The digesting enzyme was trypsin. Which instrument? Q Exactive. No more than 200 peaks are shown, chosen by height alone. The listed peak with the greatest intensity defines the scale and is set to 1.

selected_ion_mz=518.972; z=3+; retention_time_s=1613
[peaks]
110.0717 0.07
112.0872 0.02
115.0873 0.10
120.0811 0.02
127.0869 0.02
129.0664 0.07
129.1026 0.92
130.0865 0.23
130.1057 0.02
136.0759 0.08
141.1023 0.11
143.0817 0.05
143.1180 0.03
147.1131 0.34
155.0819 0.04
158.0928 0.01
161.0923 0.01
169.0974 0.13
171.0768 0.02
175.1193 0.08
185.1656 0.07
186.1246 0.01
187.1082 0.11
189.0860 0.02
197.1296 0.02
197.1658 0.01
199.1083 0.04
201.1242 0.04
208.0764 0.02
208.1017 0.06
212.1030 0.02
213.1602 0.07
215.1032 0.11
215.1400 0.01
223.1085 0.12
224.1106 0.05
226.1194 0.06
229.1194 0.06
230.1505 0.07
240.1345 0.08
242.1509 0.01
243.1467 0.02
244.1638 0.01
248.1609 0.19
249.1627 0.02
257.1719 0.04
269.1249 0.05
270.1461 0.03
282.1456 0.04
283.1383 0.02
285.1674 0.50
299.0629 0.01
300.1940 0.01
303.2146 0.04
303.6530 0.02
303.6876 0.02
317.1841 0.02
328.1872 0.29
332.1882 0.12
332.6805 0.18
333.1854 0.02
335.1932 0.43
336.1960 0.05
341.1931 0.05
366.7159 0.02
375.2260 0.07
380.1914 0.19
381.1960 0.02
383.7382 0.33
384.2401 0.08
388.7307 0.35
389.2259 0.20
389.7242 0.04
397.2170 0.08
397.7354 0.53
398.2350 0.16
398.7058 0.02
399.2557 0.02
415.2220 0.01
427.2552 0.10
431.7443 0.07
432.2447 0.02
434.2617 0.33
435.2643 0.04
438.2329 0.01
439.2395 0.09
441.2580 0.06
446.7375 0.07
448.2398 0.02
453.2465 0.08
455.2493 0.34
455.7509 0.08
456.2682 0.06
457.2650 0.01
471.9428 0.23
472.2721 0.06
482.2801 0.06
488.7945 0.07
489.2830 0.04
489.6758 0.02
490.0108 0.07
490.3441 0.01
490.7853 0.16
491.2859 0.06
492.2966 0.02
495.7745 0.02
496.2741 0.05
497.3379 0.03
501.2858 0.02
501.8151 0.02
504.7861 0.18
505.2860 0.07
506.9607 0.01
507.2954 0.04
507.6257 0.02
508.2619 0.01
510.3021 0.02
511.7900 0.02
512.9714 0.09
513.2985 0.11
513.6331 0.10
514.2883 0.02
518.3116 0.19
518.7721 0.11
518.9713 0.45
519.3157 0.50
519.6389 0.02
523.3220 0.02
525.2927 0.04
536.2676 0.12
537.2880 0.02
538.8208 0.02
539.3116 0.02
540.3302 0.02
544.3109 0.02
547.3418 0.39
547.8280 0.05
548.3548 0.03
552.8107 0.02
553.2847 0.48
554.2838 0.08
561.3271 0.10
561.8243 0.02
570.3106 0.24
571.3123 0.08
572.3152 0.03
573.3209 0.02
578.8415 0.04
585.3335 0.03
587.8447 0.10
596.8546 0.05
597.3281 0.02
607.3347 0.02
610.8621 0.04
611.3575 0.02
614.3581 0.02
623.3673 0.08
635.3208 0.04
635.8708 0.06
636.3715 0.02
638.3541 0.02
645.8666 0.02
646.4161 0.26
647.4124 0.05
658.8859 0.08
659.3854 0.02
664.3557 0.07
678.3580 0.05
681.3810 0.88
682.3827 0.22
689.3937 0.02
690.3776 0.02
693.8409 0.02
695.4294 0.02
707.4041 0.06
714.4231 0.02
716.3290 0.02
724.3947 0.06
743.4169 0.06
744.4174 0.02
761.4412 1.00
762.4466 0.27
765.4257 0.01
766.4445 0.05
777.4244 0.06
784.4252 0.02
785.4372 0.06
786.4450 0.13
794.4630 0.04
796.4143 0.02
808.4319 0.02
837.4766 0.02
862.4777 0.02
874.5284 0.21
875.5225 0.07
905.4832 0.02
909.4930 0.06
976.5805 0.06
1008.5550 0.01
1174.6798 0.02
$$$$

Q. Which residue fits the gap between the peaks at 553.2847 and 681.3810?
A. Observed difference: 128.0963. Matching residue: lysine (K). Residue mass: 128.0950.

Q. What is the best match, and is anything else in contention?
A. GARPGNKIDVIVSTK
Probability correct: 99%
Runners-up: none found

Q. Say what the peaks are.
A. 147.1131 (y(1)), 248.1609 (y(2)), 335.1932 (y(3)), 434.2617 (y(4)), 547.3418 (y(5)), 646.4161 (y(6)), 761.4412 (y(7)), 874.5284 (y(8)), 501.8151 (y(9)^2), 635.8708 (y(12)^2), 129.0664 (b(2)), 285.1674 (b(3)), 439.2395 (b(5)), 553.2847 (b(6)), 681.3810 (b(7)), 341.1931 (b(7)^2), 794.4630 (b(8)), 397.7354 (b(8)^2), 909.4930 (b(9)), 455.2493 (b(9)^2), 1008.5550 (b(10)), 504.7861 (b(10)^2), 561.3271 (b(11)^2), 610.8621 (b(12)^2), 129.1026 (y(1)-H2O), 130.0865 (y(1)-NH3), 230.1505 (y(2)-H2O), 317.1841 (y(3)-H2O), 664.3557 (b(7)-NH3), 332.1882 (b(7)-H2O^2), 332.6805 (b(7)-NH3^2), 388.7307 (b(8)-H2O^2), 389.2259 (b(8)-NH3^2), 446.7375 (b(9)-NH3^2), 495.7745 (b(10)-H2O^2), 496.2741 (b(10)-NH3^2), 552.8107 (b(11)-NH3^2), 645.8666 (b(13)-NH3^2), 257.1719 (a(3)), 525.2927 (a(6)), 512.9714 (precursor-H2O^3), 513.2985 (precursor-NH3^3), 518.9713 (precursor^3), 127.0869 (PG-CO internal), 155.0819 (PG internal), 161.0923 (ST-CO internal), 169.0974 (VS-H2O internal), 171.0768 (ST-H2O internal), 185.1656 (VI-CO internal), 187.1082 (VS internal), 189.0860 (ST internal), 201.1242 (ID-CO internal), 213.1602 (VI internal), 215.1032 (DV internal), 229.1194 (ID internal), 243.1467 (NK internal), 269.1249 (PGN internal), 300.1940 (IVS internal), 328.1872 (IDV internal), 397.2170 (PGNK internal), 427.2552 (DVIV internal), 510.3021 (PGNKI internal), 112.0872 (imm(R-NH3)), 130.1057 (y(1)-H2O M+1), 249.1627 (y(2) M+1), 333.1854 (b(7)-NH3^2 M+1), 336.1960 (y(3) M+1), 389.7242 (b(8)-NH3^2 M+1), 398.2350 (b(8)^2 M+1), 435.2643 (y(4) M+1), 455.7509 (b(9)^2 M+1), 505.2860 (b(10)^2 M+1), 513.6331 (precursor-NH3^3 M+1), 554.2838 (b(6) M+1), 561.8243 (b(11)^2 M+1), 636.3715 (y(12)^2 M+1), 682.3827 (b(7) M+1), 762.4466 (y(7) M+1)

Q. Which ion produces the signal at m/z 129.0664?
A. m/z: 129.0664 | Ion: b(2) | Description: the first 2 residues (GA), charge 1+

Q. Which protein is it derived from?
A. Uncharacterized protein (WJ68_12350, A0A106QUA6, Burkholderia ubonensis), residues 187 to 201.

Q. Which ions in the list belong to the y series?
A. y1, y2, y3, y4, y5, y6, y7, y8, y9 and y12.